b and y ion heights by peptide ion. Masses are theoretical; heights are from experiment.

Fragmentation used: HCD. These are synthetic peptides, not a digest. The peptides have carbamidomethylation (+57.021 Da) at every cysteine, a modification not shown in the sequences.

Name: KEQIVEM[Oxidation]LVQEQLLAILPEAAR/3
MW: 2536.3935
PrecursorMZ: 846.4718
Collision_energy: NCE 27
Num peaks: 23
494.263 6 b8^2
499.287 7 b4
543.289 100 y5
543.797 6 b9^2
598.356 17 b5
656.373 57 y6
672.347 14 b11^2
727.398 8 b6
736.377 37 b12^2
769.457 68 y7
792.919 55 b13^2
840.494 90 y8
849.461 10 b14^2
874.434 11 b7
884.979 17 b15^2
941.521 6 b16^2
953.578 65 y9
987.518 13 b8
1066.662 20 y10
1086.586 29 b9
1194.720 5 y11
1214.645 8 b10
1323.763 6 y12

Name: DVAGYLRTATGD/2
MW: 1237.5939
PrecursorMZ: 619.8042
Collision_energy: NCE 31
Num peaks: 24
134.045 11 y1
191.066 22 y2
215.103 81 b2
286.140 17 b3
292.114 14 y3
343.161 14 b4
363.151 1 y4
367.196 1 y7^2
448.727 3 y8^2
464.199 2 y5
474.251 1 b9^2
477.238 1 y9^2
506.225 4 b5
512.757 3 y10^2
620.300 33 y6
733.384 55 y7
775.410 5 b7
876.457 3 b8
896.447 24 y8
947.495 12 b9
953.469 78 y9
1024.506 100 y10
1048.542 8 b10
1105.564 1 b11

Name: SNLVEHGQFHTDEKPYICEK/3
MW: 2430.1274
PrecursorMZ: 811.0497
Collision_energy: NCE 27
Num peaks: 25
202.082 72 b2
276.155 13 y2
315.166 57 b3
414.235 18 b4
436.186 35 y3
549.270 13 y4
575.275 14 b10^2
625.799 10 b11^2
641.803 16 y10^2
683.313 25 b12^2
710.332 13 y11^2
747.834 14 b13^2
783.867 14 y12^2
809.386 87 y6
811.882 19 b14^2
876.406 60 y14^2
937.481 14 y7
944.936 92 y15^2
998.482 11 b17^2
1009.457 100 y16^2
1012.485 14 b9
1058.991 99 y17^2
1066.524 17 y8
1115.533 35 y18^2
1282.598 15 y10

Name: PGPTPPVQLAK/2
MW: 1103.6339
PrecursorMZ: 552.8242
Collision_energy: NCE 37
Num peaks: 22
147.113 14 y1
155.081 33 b2
218.150 9 y2
252.134 5 b3
328.211 4 y6^2
331.234 5 y3
353.182 8 b4
376.737 54 y7^2
427.261 1 y8^2
450.235 3 b5
459.293 6 y4
475.787 3 y9^2
558.361 3 y5
646.356 5 b7
655.414 29 y6
752.466 100 y7
774.414 6 b8
853.514 9 y8
887.499 1 b9
950.567 3 y9
958.536 1 b10
1007.588 13 y10

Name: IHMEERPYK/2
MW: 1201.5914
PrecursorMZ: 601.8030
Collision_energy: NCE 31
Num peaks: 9
147.113 5 y1
251.150 44 b2
382.191 12 b3
407.229 1 y3
545.261 86 y8^2
563.330 2 y4
692.373 12 y5
821.415 25 y6
952.456 100 y7

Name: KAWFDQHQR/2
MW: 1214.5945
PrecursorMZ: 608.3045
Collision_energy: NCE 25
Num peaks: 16
175.119 31 y1
200.139 20 b2
303.178 24 y2
386.219 15 b3
440.236 13 y3
508.738 100 y7^2
533.287 10 b4
544.257 68 y8^2
568.295 68 y4
648.314 32 b5
683.322 37 y5
830.390 66 y6
913.432 13 b7
1016.470 75 y7
1041.490 18 b8
1087.507 47 y8

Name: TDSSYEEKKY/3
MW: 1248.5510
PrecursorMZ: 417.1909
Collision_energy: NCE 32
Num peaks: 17
182.081 65 y1
217.082 68 b2
219.639 2 y3^2
284.160 3 y4^2
304.114 5 b3
310.176 100 y2
348.682 6 y5^2
391.146 2 b4
430.213 75 y6^2
438.271 65 y3
473.729 66 y7^2
517.245 47 y8^2
567.314 45 y4
574.759 23 y9^2
696.356 80 y5
859.420 44 y6
946.452 23 y7

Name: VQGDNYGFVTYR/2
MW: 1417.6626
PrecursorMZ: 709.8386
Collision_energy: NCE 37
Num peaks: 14
175.119 40 y1
228.134 32 b2
285.156 4 b3
338.182 13 y2
400.183 4 b4
439.230 35 y3
538.298 26 y4
685.367 19 y5
742.388 80 y6
905.452 39 y7
1019.495 51 y8
1134.521 10 y9
1191.543 100 y10
1319.601 3 y11

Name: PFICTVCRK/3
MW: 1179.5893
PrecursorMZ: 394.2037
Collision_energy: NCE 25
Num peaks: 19
147.113 3 y1
232.126 4 y3^2
245.128 20 b2
281.660 4 y4^2
303.214 4 y2
332.184 3 y5^2
358.213 7 b3
412.199 49 y6^2
463.245 60 y3
468.741 71 y7^2
517.749 1 b8^2
518.243 8 b4
542.276 100 y8^2
562.313 17 y4
619.291 5 b5
663.361 21 y5
718.359 1 b6
823.391 28 y6
936.475 1 y7

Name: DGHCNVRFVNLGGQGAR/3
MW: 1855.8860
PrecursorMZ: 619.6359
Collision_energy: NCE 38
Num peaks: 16
175.119 85 y1
303.178 13 y3
310.115 30 b3
420.182 24 b7^2
488.258 13 y5
493.717 7 b8^2
545.279 51 y6
584.188 7 b5
600.272 16 b10^2
637.360 17 y12^2
658.363 26 y7
694.381 38 y13^2
772.406 41 y8
774.397 100 y14^2
871.474 11 y9
1018.543 20 y10

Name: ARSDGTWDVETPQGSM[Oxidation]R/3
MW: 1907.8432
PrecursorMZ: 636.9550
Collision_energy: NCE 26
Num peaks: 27
175.119 2 y1
346.163 66 y6^2
387.680 4 b7^2
396.687 22 y7^2
409.186 2 y3
430.204 2 b4
445.194 29 b8^2
461.208 2 y8^2
466.208 13 y4
487.226 2 b5
494.728 13 b9^2
510.743 2 y9^2
559.249 14 b10^2
588.274 13 b6
594.266 8 y5
609.773 15 b11^2
658.299 1 b12^2
691.319 100 y6
774.353 12 b7
792.367 35 y7
889.380 65 b8
921.409 27 y8
988.448 23 b9
1020.478 4 y9
1117.491 22 b10
1135.505 1 y10
1218.539 17 b11

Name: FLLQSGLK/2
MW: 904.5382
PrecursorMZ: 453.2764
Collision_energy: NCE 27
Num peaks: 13
147.113 2 y1
260.197 1 y2
261.160 24 b2
317.218 2 y3
323.200 3 y6^2
374.244 2 b3
379.742 2 y7^2
404.250 9 y4
502.302 1 b4
532.309 14 y5
589.334 1 b5
645.393 100 y6
758.477 19 y7

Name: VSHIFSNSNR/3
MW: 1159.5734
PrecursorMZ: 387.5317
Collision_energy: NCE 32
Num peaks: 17
175.119 43 y1
187.108 2 b2
188.601 2 y3^2
289.162 33 y2
324.167 89 b3
336.179 1 b6^2
376.194 100 y3
437.251 25 b4
487.744 3 y8^2
490.237 52 y4
531.260 6 y9^2
577.269 49 y5
584.319 7 b5
671.351 3 b6
724.337 45 y6
785.394 1 b7
837.421 36 y7

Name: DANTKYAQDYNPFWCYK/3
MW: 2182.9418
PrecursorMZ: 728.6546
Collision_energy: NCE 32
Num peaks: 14
147.113 7 y1
187.071 9 b2
310.176 16 y2
402.162 9 b4
450.707 31 y6^2
470.207 28 y3
656.286 43 y4
693.320 8 b6
764.357 9 b7
803.354 26 y5
892.416 9 b8
900.407 100 y6
1007.443 32 b9
1014.450 15 y7